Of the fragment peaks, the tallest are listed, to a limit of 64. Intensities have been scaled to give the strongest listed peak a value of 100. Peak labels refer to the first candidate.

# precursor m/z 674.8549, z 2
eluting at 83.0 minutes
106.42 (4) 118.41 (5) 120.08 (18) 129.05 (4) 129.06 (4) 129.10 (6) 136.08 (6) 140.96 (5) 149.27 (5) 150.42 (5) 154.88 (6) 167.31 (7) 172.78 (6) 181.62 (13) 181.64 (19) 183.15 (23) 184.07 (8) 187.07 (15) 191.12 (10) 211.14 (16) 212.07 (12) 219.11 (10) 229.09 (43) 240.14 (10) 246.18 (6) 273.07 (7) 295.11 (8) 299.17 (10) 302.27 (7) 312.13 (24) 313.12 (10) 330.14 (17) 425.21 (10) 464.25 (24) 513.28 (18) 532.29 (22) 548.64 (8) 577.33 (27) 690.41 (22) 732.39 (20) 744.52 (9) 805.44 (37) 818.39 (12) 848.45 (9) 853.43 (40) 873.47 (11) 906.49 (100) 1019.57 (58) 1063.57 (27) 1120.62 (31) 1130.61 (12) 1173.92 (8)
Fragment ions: 464.25 [y4] | 577.33 [y5 +L] | 690.41 [y6 +L] | 805.44 [y7 +D] | 906.49 [y8 +T] | 1019.57 [y9 +L] | 1120.62 [y10 +T] | 229.09 [b2 +NN] | 330.14 [b3 +T] | 212.07 [b2-NH3] | 312.13 [b3-H2O] | 313.12 [b3-NH3] | 425.21 [b4-H2O]
Proposed peptides:
  NNTLTDLLTTSR (confident, 99%)
PTMs: none
Molecular formula: C55H97N17O22
Precursor mass error: -3.1 ppm
Source protein: DNA-directed RNA polymerase subunit beta' (rpoC1, P56763)
Species: Arabidopsis thaliana
Observed mass: 1347.695 Da
Order not fixed by the main ion series: T9-R12

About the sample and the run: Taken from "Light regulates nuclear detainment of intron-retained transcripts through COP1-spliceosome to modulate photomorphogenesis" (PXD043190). Sample organism: Arabidopsis thaliana. Sample details: genotype: DCS2 overexpression (YFP tag); treatment: immunoprecipitation bait DCS2 (YFP tag). Protease used: trypsin. How were the spectra acquired? On Orbitrap Fusion, using HCD.